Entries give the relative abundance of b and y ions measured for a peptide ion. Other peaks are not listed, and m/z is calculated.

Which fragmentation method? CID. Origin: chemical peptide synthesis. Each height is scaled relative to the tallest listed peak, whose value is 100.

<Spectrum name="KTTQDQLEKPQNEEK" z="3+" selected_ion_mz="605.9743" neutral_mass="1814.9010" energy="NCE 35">
<mass_to_charge>203.103 230.132 230.150 260.124 276.155 287.645 324.153 331.198 351.674 372.680 405.198 408.217 436.727 459.256 472.738 501.249 519.241 557.791 574.283 585.312 621.820 647.299 649.341 679.333 702.342 706.362 743.363 744.352 770.884 793.886 815.426 835.405 872.447 944.468 1001.490 1072.563 1114.574 1169.616 1242.632 1297.675 1357.659</mass_to_charge>
<height>1 3 3 1 15 1 1 1 1 10 2 1 18 3 1 4 6 7 26 14 35 2 3 15 7 6 12 100 37 93 11 63 15 37 6 9 3 1 1 1 1</height>
<label>"y3^2+" "b4^2+" "b2" "y4^2+" "y2" "b5^2+" "y5^2+" "b3" "b6^2+" "y6^2+" "y3" "b7^2+" "y7^2+" "b4" "b8^2+" "y8^2+" "y4" "y9^2+" "b5" "b10^2+" "y10^2+" "y5" "b11^2+" "y11^2+" "b6" "b12^2+" "y12^2+" "y6" "b13^2+" "y13^2+" "b7" "b14^2+" "y7" "b8" "y8" "b9" "y9" "b10" "y10" "b11" "y11"</label>
</Spectrum>

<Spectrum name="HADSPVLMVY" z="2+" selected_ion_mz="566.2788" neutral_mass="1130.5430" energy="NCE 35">
<mass_to_charge>182.081 209.103 281.150 304.145 324.130 360.687 411.162 412.190 426.208 475.742 508.215 525.274 607.283 624.343 720.367 721.395 808.427 851.408 950.476</mass_to_charge>
<height>3 1 6 1 1 1 1 2 15 100 1 1 2 1 6 2 1 19 9</height>
<label>"y1" "b2" "y2" "b6^2+" "b3" "b7^2+" "b4" "y3" "b8^2+" "b9^2+" "b5" "y4" "b6" "y5" "b7" "y6" "y7" "b8" "b9"</label>
</Spectrum>

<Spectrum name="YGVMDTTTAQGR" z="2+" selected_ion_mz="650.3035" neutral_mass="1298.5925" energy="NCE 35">
<mass_to_charge>221.092 232.140 317.169 320.160 360.199 367.693 425.207 431.236 451.201 490.727 532.284 540.261 566.228 568.772 633.331 667.276 734.379 768.323 849.406 869.371 940.408 980.447 1068.467 1079.515 1125.488 1136.536</mass_to_charge>
<height>16 11 1 36 19 1 1 32 11 4 38 12 28 3 59 9 61 7 100 8 8 97 13 5 2 4</height>
<label>"b2" "y2" "y6^2+" "b3" "y3" "y7^2+" "y8^2+" "y4" "b4" "y9^2+" "y5" "y10^2+" "b5" "y11^2+" "y6" "b6" "y7" "b7" "y8" "b8" "b9" "y9" "b10" "y10" "b11" "y11"</label>
</Spectrum>

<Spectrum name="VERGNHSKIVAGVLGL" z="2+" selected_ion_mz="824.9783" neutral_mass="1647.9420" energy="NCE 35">
<mass_to_charge>229.118 302.207 385.219 401.276 435.295 442.241 458.297 511.281 529.334 547.340 556.284 560.815 596.333 604.362 624.844 628.403 674.378 693.343 710.923 730.920 741.487 759.431 775.444 780.375 869.582 908.470 956.614 1021.554 1093.673 1120.622 1191.659 1207.716 1248.681 1264.737 1347.749 1420.838 1460.833 1517.855</mass_to_charge>
<height>1 3 3 1 1 1 2 3 5 1 6 5 7 1 14 5 79 20 13 100 8 37 6 8 2 12 6 21 3 25 14 1 2 1 2 1 1 1</height>
<label>"b2" "y3" "b3" "y4" "y9^2+" "b4" "y5" "b9^2+" "y6" "y11^2+" "b5" "b10^2+" "b11^2+" "y12^2+" "b12^2+" "y7" "b13^2+" "b6" "y14^2+" "b14^2+" "y8" "b15^2+" "y15^2+" "b7" "y9" "b8" "y10" "b9" "y11" "b10" "b11" "y12" "b12" "y13" "b13" "y14" "b14" "b15"</label>
</Spectrum>

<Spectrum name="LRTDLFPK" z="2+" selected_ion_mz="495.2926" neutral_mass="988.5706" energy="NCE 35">
<mass_to_charge>147.113 244.166 270.192 300.179 310.176 360.700 371.240 373.713 391.234 422.240 438.751 486.267 504.318 599.351 619.345 720.393 746.420 843.472 876.494</mass_to_charge>
<height>2 38 1 1 1 1 1 2 4 1 1 59 17 10 2 3 100 1 1</height>
<label>"y1" "y2" "b2" "b5^2+" "y5^2+" "y6^2+" "b3" "b6^2+" "y3" "b7^2+" "y7^2+" "b4" "y4" "b5" "y5" "y6" "b6" "b7" "y7"</label>
</Spectrum>

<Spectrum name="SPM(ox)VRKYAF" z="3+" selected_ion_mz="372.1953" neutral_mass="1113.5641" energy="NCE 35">
<mass_to_charge>166.086 185.092 237.123 264.644 294.152 332.127 342.695 358.200 392.229 400.187 431.196 439.731 465.747 475.250 514.273 587.297 684.383 715.392 783.451</mass_to_charge>
<height>5 2 1 1 3 1 3 2 8 1 1 1 23 7 100 1 1 1 1</height>
<label>"y1" "b2" "y2" "y4^2+" "b5^2+" "b3" "y5^2+" "b6^2+" "y6^2+" "y3" "b4" "b7^2+" "y7^2+" "b8^2+" "y8^2+" "b5" "y5" "b6" "y6"</label>
</Spectrum>

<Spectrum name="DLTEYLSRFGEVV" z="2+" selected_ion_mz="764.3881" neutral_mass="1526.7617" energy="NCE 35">
<mass_to_charge>217.155 229.118 330.166 346.197 397.214 403.219 459.209 489.748 535.287 550.287 563.282 591.793 599.809 622.272 650.333 656.314 705.849 706.388 735.356 793.420 822.388 906.504 978.489 1069.568 1125.557 1182.579 1198.610 1299.658 1311.622 1410.690 1412.742</mass_to_charge>
<height>1 1 1 1 1 3 1 1 1 22 2 5 1 2 4 79 100 100 6 9 4 4 54 4 17 6 1 1 33 1 1</height>
<label>"y2" "b2" "b3" "y3" "y7^2+" "y4" "b4" "b8^2+" "y9^2+" "y5" "b9^2+" "b10^2+" "y10^2+" "b5" "y11^2+" "b11^2+" "b12^2+" "y6" "b6" "y7" "b7" "y8" "b8" "y9" "b9" "b10" "y10" "y11" "b11" "b12" "y12"</label>
</Spectrum>

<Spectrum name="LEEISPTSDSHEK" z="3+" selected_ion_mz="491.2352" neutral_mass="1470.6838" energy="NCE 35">
<mass_to_charge>147.113 207.111 243.134 250.627 276.155 308.140 372.177 402.180 413.214 485.261 500.246 572.293 615.273 615.286 663.296 669.345 679.807 702.305 770.393 803.353 857.425 900.406 972.452 987.438 1059.484 1100.522 1196.543</mass_to_charge>
<height>1 1 100 3 3 1 22 3 2 1 7 5 5 5 2 1 54 20 1 6 1 21 1 12 1 1 1</height>
<label>"y1" "y3^2+" "b2" "y4^2+" "y2" "y5^2+" "b3" "y7^2+" "y3" "b4" "y4" "b5" "y5" "y11^2+" "b12^2+" "b6" "y12^2+" "y6" "b7" "y7" "b8" "y8" "b9" "y9" "b10" "y10" "b11"</label>
</Spectrum>

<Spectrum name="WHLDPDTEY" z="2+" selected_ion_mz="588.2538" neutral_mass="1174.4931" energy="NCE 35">
<mass_to_charge>182.081 311.124 324.146 325.158 412.171 433.196 437.230 495.214 497.717 527.198 552.257 624.251 649.309 739.278 764.336 852.362 865.384 994.427</mass_to_charge>
<height>23 6 6 1 4 6 9 1 67 1 36 29 1 7 13 2 31 100</height>
<label>"y1" "y2" "b2" "b5^2+" "y3" "b7^2+" "b3" "y8^2+" "b8^2+" "y4" "b4" "y5" "b5" "y6" "b6" "y7" "b7" "b8"</label>
</Spectrum>

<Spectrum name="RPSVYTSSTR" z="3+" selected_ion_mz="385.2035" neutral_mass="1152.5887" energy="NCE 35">
<mass_to_charge>127.584 171.100 175.119 182.103 220.634 225.619 254.161 276.143 276.167 302.166 341.193 352.690 357.674 363.199 396.206 407.209 439.722 440.262 450.231 490.246 499.251 551.278 603.325 704.373 714.342 791.405</mass_to_charge>
<height>1 1 7 2 1 14 20 71 71 56 10 100 29 59 28 1 5 67 86 5 1 46 41 10 4 1</height>
<label>"b2^2+" "b3^2+" "y1" "y3^2+" "b4^2+" "y4^2+" "b2" "y5^2+" "y2" "b5^2+" "b3" "b6^2+" "y6^2+" "y3" "b7^2+" "y7^2+" "b8^2+" "b4" "y4" "b9^2+" "y9^2+" "y5" "b5" "b6" "y6" "b7"</label>
</Spectrum>

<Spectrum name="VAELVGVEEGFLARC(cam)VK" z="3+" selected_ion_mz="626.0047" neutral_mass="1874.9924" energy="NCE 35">
<mass_to_charge>246.181 300.155 317.179 373.721 406.212 413.239 475.766 512.308 562.313 569.329 604.808 633.350 654.342 668.398 682.853 732.387 746.434 788.929 797.440 815.917 853.451 865.451 888.969 893.503 926.483 1079.567 1243.657</mass_to_charge>
<height>1 8 1 1 1 11 1 17 1 5 8 1 7 1 89 46 1 32 1 1 100 1 20 1 1 1 1</height>
<label>"y2" "b3" "y5^2+" "y6^2+" "y3" "b4" "y8^2+" "b5" "y4" "b6" "y10^2+" "y5" "y11^2+" "b7" "y12^2+" "y13^2+" "y6" "y14^2+" "b8" "b15^2+" "y15^2+" "b16^2+" "y16^2+" "y7" "b9" "y9" "b12"</label>
</Spectrum>

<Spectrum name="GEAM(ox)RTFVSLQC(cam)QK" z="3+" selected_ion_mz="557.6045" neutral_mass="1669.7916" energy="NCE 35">
<mass_to_charge>187.071 218.105 258.108 275.171 281.126 282.134 331.650 338.676 382.192 405.144 405.184 435.202 454.718 498.234 505.260 561.245 563.261 618.806 633.835 662.293 676.345 698.821 707.352 742.871 762.850 763.377 807.392 809.361 862.445 908.429 995.461 1009.514 1108.546 1110.561 1236.604</mass_to_charge>
<height>6 1 8 3 1 3 4 6 23 36 36 30 73 26 13 3 25 29 6 4 36 10 8 45 12 100 2 21 31 16 4 2 2 1 1</height>
<label>"b2" "y3^2+" "b3" "y2" "b5^2+" "y4^2+" "b6^2+" "y5^2+" "y6^2+" "b4" "b7^2+" "y3" "b8^2+" "b9^2+" "y8^2+" "b5" "y4" "b11^2+" "y10^2+" "b6" "y5" "b12^2+" "y11^2+" "y12^2+" "b13^2+" "y6" "y13^2+" "b7" "y7" "b8" "b9" "y8" "b10" "y9" "b11"</label>
</Spectrum>

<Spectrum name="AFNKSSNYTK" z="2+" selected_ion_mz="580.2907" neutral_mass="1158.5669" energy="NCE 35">
<mass_to_charge>219.113 248.160 333.156 350.169 375.182 411.224 414.217 461.251 471.238 507.238 525.267 544.772 548.283 612.299 635.315 699.331 749.358 827.426 912.421 941.469 1013.469</mass_to_charge>
<height>20 9 7 3 7 8 2 9 56 2 10 14 54 17 1 100 2 21 3 28 11</height>
<label>"b2" "y2" "b3" "y6^2+" "b7^2+" "y3" "y7^2+" "b4" "y8^2+" "b9^2+" "y4" "y9^2+" "b5" "y5" "b6" "y6" "b7" "y7" "b8" "y8" "b9"</label>
</Spectrum>

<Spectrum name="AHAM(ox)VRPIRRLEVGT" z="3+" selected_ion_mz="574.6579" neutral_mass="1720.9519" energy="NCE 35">
<mass_to_charge>177.087 209.103 214.092 276.155 280.140 341.676 390.203 405.198 415.746 427.176 472.288 518.282 520.814 524.795 526.244 598.865 602.846 648.399 659.388 674.383 682.345 721.917 723.909 757.435 773.443 779.398 830.484 892.482 943.568 1040.621 1048.583 1295.791</mass_to_charge>
<height>1 72 1 2 18 2 1 1 2 3 4 13 36 16 8 4 10 14 7 9 15 14 2 100 6 2 1 1 1 1 1 1</height>
<label>"y2" "b2" "b4^2+" "y3" "b3" "b6^2+" "b7^2+" "y4" "y7^2+" "b4" "y8^2+" "y5" "y9^2+" "b9^2+" "b5" "y10^2+" "b10^2+" "y11^2+" "b11^2+" "y6" "b6" "y12^2+" "b12^2+" "y13^2+" "b13^2+" "b7" "y7" "b8" "y8" "y9" "b9" "y11"</label>
</Spectrum>